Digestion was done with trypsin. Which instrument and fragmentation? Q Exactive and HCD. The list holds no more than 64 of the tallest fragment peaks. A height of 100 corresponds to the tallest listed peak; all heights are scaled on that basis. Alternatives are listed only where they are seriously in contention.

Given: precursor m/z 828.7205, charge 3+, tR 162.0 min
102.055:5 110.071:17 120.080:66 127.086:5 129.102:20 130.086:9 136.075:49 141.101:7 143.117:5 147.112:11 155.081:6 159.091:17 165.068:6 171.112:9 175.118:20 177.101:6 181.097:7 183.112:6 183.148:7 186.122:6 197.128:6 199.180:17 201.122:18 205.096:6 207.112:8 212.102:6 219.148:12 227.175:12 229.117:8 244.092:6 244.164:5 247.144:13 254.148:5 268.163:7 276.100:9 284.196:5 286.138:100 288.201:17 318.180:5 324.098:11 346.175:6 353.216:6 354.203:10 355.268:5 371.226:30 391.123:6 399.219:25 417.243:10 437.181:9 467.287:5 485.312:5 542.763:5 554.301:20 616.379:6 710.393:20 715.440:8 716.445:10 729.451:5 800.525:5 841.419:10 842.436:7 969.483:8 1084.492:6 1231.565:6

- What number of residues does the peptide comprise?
  Residue count: 21.

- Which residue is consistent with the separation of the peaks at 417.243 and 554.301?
  For a gap of 137.058, the match is histidine (H), with residue mass 137.059.

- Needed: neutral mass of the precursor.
  By the relation M = (m/z − 1.00728) × 3, M is 2483.140 Da.

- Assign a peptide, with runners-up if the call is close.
  1. LGDLIGFM(+15.99)QDFFDQMGVHQ(+0.98)LR: 0.99

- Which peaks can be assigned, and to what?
  110.071,H immonium
120.080,F immonium
143.117,a2+
171.112,b2+
175.118,y1+
177.101,internal GF-CO
199.180,internal LI-CO
201.122,internal DL-CO
205.096,internal GF
227.175,internal LI
229.117,internal DL
244.092,internal QD
276.100,internal M(+15.99)Q
284.196,internal LIG
286.138,b3+
288.201,y2+
318.180,internal IGF
371.226,a4+
391.123,internal M(+15.99)QD
399.219,b4+
417.243,y3+
542.763,y9++
554.301,y4+
710.393,y6+
841.419,y7+
969.483,y8+
1084.492,y9+
1231.565,y10+